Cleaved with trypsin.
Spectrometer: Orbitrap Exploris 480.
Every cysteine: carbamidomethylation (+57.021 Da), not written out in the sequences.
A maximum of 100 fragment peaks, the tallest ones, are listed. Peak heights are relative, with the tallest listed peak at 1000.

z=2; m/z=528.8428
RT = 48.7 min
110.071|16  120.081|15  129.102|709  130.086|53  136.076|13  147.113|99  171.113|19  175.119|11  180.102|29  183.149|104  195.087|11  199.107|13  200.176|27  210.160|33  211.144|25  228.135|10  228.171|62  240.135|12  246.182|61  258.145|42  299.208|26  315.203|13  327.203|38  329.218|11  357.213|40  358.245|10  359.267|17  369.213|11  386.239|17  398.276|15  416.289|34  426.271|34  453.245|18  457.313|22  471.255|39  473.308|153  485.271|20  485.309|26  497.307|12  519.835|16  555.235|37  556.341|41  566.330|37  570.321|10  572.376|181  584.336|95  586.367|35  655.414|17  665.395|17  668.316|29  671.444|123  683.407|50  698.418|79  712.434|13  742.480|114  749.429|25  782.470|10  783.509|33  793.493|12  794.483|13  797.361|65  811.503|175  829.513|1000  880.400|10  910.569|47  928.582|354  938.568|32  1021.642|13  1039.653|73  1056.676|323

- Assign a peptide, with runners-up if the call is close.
    KVSAVVGGLVK [very strong, 99%]

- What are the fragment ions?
  y9 829.513 | y1-H2O 129.102 | y10 928.582 | p 1056.676 | y6 572.376 | b9 811.503 | y5 473.308 | y7 671.444 | y8 742.480 | y1 147.113 | b8 698.418 | b2 228.171 | y2 246.182 | y1-NH3 130.086 | b10 910.569 | int VSA 258.145 | int VSAV 357.213 | int AVVG 327.203 | y4 416.289 | b2-H2O 210.160 | a9 783.509 | a2 200.176 | b5 485.309 | b2-NH3 211.144 | a5 457.313 | int AV 171.113 | b4 386.239 | y3 359.267 | p-H2O(2+) 519.835 | y4-H2O 398.276 | b3 315.203 | b9-NH3 794.483 | int VSA-H2O 240.135 | b9-H2O 793.493 | b4-NH3 369.213 | int GGL 228.135 | a4 358.245

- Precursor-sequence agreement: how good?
  Error in ppm: +0.7 (calculated m/z 528.8424).